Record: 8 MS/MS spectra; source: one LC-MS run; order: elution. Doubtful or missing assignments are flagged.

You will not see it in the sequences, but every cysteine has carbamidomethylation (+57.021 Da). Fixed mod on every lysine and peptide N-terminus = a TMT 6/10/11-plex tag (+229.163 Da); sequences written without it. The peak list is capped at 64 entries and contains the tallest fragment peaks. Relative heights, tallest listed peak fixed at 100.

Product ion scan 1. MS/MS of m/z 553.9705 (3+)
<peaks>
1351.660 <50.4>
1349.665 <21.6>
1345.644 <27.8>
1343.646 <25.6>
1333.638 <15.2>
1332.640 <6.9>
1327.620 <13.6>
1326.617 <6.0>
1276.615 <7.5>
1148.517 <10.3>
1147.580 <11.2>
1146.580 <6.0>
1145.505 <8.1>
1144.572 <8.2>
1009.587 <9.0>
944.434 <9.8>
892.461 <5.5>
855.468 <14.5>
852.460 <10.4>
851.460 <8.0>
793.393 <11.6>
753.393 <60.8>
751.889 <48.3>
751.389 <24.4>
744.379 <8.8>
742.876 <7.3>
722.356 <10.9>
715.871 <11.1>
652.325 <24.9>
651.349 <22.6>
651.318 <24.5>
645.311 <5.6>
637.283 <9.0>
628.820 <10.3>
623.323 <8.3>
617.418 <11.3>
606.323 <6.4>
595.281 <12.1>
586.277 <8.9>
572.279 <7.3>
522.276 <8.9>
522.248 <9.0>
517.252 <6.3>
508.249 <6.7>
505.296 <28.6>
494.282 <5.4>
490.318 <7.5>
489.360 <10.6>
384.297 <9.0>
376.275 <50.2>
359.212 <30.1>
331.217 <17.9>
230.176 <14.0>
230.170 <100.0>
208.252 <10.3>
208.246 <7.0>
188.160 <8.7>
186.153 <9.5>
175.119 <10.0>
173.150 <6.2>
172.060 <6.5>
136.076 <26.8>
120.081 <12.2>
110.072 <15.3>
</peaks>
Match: EYEAAVEQLK plus a sodium ion in place of a proton (+21.982 Da), site not determined, 90%
Fragment assignments: {"Imm-Y": 136.076, "tag ion": 230.170, "a1": 331.217, "b1": 359.212, "y1": 376.275, "y2": 489.360, "a2": 494.282, "y7^2": 505.296, "b2": 522.276, "y3": 617.418, "a3": 623.323, "b3": 651.318, "y9^2": 651.349, "b4": 722.356, "b5": 793.393, "b6": 892.461, "y7": 1009.587}

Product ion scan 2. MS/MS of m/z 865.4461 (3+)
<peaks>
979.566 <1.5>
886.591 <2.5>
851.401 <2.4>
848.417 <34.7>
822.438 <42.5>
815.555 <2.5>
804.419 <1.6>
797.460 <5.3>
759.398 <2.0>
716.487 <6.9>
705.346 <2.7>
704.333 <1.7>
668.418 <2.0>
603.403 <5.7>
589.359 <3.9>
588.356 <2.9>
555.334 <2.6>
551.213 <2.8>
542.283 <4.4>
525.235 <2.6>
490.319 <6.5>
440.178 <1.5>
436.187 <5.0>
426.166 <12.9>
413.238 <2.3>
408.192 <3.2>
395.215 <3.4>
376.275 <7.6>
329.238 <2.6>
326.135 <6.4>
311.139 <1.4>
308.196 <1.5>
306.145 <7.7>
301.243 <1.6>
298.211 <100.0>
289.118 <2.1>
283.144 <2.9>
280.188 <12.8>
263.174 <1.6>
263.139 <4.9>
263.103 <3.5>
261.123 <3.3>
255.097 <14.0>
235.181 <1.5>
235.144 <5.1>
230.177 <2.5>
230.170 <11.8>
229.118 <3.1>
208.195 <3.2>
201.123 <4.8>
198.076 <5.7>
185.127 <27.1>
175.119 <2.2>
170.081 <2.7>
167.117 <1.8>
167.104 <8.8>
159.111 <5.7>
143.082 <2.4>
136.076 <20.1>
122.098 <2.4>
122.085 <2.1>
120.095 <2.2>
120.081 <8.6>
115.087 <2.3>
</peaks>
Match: VPEIEVTVEGPNNNNPQ(deam)TSAVR, 50%
Fragment assignments: {"y1": 175.119, "tag ion": 230.170, "a1": 301.243, "b1": 329.238, "b3": 555.334, "b4": 668.418, "y7": 759.398, "b5": 797.460, "b7-H2O": 979.566}

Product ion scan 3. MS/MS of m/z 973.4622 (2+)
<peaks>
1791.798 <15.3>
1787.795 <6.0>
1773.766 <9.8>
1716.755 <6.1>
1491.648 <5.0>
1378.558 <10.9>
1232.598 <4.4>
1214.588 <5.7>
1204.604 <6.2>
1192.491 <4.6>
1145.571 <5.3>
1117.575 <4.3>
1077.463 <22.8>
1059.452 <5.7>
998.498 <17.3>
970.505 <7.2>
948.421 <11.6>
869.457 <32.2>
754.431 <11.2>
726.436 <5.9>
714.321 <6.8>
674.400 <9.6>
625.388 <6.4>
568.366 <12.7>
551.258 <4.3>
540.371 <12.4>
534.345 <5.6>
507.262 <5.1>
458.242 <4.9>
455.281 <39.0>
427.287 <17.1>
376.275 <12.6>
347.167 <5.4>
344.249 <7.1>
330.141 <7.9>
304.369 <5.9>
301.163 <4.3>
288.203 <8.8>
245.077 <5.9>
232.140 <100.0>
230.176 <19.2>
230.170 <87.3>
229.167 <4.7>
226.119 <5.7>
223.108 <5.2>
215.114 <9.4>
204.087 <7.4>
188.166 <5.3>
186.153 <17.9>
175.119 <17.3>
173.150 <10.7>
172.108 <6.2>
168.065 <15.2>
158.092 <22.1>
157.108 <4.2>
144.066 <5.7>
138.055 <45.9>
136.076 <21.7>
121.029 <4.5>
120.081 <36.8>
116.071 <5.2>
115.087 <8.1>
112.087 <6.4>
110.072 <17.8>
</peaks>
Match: PQLGEDEFSYGFDGR, 99%
Modifications: only the fixed ones | Bonds covered: 12 of 14 | Organism: Homo sapiens | Stretches of unproven order: P1-Q2, G11-F12
Fragment assignments: {"Imm-R-NH3": 112.087, "Imm-F": 120.081, "Imm-Y": 136.076, "y1-H2O": 157.108, "y1-NH3": 158.092, "y1": 175.119, "y2-NH3": 215.114, "tag ion": 230.170, "y2": 232.140, "int ED": 245.077, "y3-NH3": 330.141, "y3": 347.167, "a2": 427.287, "b2": 455.281, "a3": 540.371, "y5": 551.258, "b3": 568.366, "b4": 625.388, "y6": 714.321, "a5": 726.436, "b5": 754.431, "b6": 869.457, "y8": 948.421, "a7": 970.505, "b7": 998.498, "y9-H2O": 1059.452, "y9": 1077.463, "a8": 1117.575, "b8": 1145.571, "y10": 1192.491, "a9": 1204.604, "b9-H2O": 1214.588, "b9": 1232.598, "y12": 1378.558, "y13": 1491.648}

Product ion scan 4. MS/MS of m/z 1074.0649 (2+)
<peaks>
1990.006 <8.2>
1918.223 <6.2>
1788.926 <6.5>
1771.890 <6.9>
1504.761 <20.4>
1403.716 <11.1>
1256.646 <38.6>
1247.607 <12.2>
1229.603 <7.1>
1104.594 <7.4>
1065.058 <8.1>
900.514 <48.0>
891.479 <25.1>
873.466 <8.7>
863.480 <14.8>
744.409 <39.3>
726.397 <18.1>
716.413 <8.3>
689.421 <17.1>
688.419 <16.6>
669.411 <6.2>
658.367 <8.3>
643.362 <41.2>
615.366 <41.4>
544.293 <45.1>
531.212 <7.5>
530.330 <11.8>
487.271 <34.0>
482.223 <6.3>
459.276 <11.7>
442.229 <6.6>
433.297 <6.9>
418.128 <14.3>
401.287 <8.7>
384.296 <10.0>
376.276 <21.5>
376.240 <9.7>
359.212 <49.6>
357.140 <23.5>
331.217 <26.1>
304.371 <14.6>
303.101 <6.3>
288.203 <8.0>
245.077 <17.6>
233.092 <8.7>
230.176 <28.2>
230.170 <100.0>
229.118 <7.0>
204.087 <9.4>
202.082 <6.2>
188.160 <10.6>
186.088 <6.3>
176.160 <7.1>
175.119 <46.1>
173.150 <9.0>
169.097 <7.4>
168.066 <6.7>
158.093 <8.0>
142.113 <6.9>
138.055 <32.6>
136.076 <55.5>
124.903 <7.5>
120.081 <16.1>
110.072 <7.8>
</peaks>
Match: EQGVTFPSGDIQEQ(deam)LIR, 95%
Modifications: deamidation on Q14 | Bonds covered: 11 of 16 | Organism: Homo sapiens | Stretches of unproven order: P7-D10, I11-E13
Fragment assignments: {"Imm-F": 120.081, "y1-NH3": 158.093, "y1": 175.119, "int QG": 186.088, "int DI": 229.118, "tag ion": 230.170, "y2": 288.203, "a1": 331.217, "int PSGD": 357.140, "b1": 359.212, "y3": 401.287, "a2": 459.276, "b2": 487.271, "y4": 530.330, "b3": 544.293, "a4": 615.366, "b4": 643.362, "a5": 716.413, "b5-H2O": 726.397, "b5": 744.409, "a6": 863.480, "b6-H2O": 873.466, "b6": 891.479, "y7": 900.514, "p-H2O^2": 1065.058, "b10-H2O": 1229.603, "b10": 1247.607, "y11": 1256.646, "y12": 1403.716, "y13": 1504.761, "y16-NH3": 1771.890, "y16": 1788.926}

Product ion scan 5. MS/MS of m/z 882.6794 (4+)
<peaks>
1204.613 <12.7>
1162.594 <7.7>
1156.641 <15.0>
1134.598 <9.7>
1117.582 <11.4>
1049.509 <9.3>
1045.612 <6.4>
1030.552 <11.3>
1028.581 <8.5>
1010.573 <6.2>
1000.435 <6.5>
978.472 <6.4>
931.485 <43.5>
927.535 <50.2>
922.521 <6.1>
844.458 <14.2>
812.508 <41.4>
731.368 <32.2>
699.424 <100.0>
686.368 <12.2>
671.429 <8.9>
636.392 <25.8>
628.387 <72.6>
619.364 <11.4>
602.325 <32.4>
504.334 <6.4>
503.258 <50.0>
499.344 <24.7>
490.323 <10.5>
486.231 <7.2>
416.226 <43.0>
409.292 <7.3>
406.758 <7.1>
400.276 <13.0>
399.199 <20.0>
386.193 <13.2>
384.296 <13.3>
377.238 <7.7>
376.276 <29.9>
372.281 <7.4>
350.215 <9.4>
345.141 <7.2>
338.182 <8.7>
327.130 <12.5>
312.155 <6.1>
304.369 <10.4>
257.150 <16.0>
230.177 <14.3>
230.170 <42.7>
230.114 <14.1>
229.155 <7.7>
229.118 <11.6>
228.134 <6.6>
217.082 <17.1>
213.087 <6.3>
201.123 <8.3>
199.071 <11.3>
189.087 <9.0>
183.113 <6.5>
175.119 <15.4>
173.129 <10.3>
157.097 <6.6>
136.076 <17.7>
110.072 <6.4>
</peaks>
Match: GLVEAIDTQVDGTGADTM(ox)SDTSSVSLEVSPGSR picked at isotope +1, 99%
Modifications: oxidation on M18 | Bonds covered: 18 of 32 | Organism: Homo sapiens | Stretches of unproven order: G1-L2, V10-T21, P30-S32
Fragment assignments: {"int SL-CO": 173.129, "y1": 175.119, "int SL-H2O": 183.113, "int TS": 189.087, "int DT-H2O": 199.071, "int SL": 201.123, "int DT": 217.082, "int QV": 228.134, "int VE": 229.118, "int TQ": 230.114, "tag ion": 230.170, "int DTQ-H2O": 327.130, "int DTQ": 345.141, "a2": 372.281, "y4-NH3": 399.199, "b2": 400.276, "y4": 416.226, "y5-NH3": 486.231, "b3": 499.344, "y5": 503.258, "y6": 602.325, "b4": 628.387, "a5": 671.429, "b5": 699.424, "y7": 731.368, "b6": 812.508, "y8": 844.458, "b7": 927.535, "y9": 931.485, "b8-H2O": 1010.573, "b8": 1028.581, "y10": 1030.552, "y11": 1117.582, "b9": 1156.641, "y12": 1204.613}

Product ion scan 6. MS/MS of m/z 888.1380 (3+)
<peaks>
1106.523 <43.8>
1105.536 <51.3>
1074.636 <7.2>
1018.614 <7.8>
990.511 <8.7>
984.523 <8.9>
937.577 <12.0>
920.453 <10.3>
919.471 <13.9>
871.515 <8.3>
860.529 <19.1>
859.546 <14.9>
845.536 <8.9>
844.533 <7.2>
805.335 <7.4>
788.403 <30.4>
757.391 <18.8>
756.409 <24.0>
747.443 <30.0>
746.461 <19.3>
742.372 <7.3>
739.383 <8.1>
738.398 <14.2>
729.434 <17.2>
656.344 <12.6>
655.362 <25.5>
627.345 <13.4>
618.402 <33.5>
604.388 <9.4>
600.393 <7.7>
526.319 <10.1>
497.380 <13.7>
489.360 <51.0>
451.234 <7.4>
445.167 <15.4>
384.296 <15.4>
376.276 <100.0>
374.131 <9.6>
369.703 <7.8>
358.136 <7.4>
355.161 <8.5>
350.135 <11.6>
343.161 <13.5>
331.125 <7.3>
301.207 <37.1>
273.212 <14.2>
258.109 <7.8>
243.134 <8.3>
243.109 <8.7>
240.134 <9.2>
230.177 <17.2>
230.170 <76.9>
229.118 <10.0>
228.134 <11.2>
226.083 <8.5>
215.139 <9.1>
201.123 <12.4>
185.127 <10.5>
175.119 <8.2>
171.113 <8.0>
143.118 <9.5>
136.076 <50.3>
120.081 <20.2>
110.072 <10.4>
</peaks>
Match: APQETYADIGGLDN(deam)QIQEIK, 45%; else APQETYADIGGLDNQ(deam)IQEIK, 30%; else APQETYADIGGLDNQIQ(deam)EIK, 20%
Organism: Homo sapiens
Fragment assignments, taking the likeliest candidate: {"Imm-Y": 136.076, "int IG-CO": 143.118, "int IG": 171.113, "int DI-CO": 201.123, "int EI-CO": 215.139, "int IGG": 228.134, "int DI": 229.118, "tag ion": 230.170, "int EI": 243.134, "int QE": 258.109, "a1": 273.212, "b1": 301.207, "int DIGG": 343.161, "int YAD": 350.135, "int PQE": 355.161, "y1": 376.276, "y2": 489.360, "b3": 526.319, "y3-H2O": 600.393, "y3": 618.402, "b4": 655.362, "y4-NH3": 729.434, "b5-H2O": 738.398, "b5-NH3": 739.383, "y4": 746.461, "b5": 756.409, "y5": 859.546, "b6": 919.471, "b7": 990.511, "b8": 1105.536}

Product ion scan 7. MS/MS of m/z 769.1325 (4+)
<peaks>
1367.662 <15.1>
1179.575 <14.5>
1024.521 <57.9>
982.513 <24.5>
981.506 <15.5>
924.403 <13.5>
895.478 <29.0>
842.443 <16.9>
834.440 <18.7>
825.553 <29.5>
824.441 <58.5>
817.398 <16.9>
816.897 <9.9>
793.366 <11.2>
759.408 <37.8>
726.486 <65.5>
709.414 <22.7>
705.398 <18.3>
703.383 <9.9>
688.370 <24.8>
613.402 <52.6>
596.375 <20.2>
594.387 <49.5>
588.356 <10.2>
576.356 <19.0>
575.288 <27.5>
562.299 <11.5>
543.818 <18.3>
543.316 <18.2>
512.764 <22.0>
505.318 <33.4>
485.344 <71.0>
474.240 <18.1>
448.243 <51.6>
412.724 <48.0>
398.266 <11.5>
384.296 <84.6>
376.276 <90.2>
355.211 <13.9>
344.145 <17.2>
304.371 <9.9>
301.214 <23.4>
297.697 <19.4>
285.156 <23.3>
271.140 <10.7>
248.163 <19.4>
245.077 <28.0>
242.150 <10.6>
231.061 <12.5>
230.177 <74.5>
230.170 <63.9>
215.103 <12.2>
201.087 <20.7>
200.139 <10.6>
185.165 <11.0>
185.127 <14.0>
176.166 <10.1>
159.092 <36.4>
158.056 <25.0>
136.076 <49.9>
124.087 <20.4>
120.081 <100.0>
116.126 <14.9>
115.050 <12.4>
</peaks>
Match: EDTLATFDGFIECEEPNNRLDK picked at isotope +2, 90%
Modifications: only the fixed ones | Bonds covered: 8 of 21 | Organism: Homo sapiens | Stretches of unproven order: E1-D2, T6-G9, F10-I11, E12-E15, P16-D21
Fragment assignments: {"Imm-F": 120.081, "tag ion": 230.170, "y1": 376.276, "b2": 474.240, "y7^2": 543.316, "y7^2 isotope": 543.818, "b3": 575.288, "b4": 688.370, "b5": 759.408, "y11^2": 816.897, "y11^2 isotope": 817.398, "b6-H2O": 842.443, "b9": 1179.575}

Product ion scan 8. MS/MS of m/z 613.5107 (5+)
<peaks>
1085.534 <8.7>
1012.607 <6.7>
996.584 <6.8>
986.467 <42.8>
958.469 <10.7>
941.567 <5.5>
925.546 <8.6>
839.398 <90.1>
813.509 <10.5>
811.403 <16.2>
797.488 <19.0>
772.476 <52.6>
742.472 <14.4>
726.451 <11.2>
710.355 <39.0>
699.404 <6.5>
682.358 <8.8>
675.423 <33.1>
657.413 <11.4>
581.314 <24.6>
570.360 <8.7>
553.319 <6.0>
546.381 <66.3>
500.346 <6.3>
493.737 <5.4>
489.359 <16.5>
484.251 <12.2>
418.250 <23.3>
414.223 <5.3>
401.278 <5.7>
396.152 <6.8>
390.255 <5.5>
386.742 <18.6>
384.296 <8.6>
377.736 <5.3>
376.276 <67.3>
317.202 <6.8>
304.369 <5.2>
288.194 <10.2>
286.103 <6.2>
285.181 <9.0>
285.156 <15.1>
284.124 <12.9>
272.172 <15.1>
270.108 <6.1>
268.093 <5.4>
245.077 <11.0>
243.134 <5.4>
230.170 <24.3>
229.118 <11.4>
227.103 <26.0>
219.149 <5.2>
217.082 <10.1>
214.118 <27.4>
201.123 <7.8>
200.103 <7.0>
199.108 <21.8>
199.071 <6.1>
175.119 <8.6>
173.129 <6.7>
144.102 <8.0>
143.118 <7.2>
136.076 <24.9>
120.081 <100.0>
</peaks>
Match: STYEEFVEGTGSLDEDTSLPEGLK picked at isotope +2, 99%
Modifications: only the fixed ones | Bonds covered: 12 of 23 | Organism: Homo sapiens | Stretches of unproven order: E8-L19
Fragment assignments: {"Imm-F": 120.081, "Imm-Y": 136.076, "int SL-CO": 173.129, "int DT-H2O": 199.071, "int PE-CO": 199.108, "int SL": 201.123, "int DT": 217.082, "int PE": 227.103, "int VE": 229.118, "tag ion": 230.170, "int DE": 245.077, "int PEG": 284.124, "b1": 317.202, "y1": 376.276, "y5-H2O^2": 377.736, "y5^2": 386.742, "a2": 390.255, "b2": 418.250, "y2": 489.359, "y3": 546.381, "a3": 553.319, "b3": 581.314, "y4-H2O": 657.413, "y4": 675.423, "a4": 682.358, "b4": 710.355, "y5": 772.476, "a5": 811.403, "b5": 839.398, "a6": 958.469, "b6": 986.467, "b7": 1085.534}

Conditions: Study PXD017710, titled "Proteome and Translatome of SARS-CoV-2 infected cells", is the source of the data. The biological source of the sample is Homo sapiens. Conditions of this sample: run type: fraction series; material: cells; fraction: 2. Proteins were digested with trypsin. Fragmentation by HCD; spectra measured on Q Exactive HF.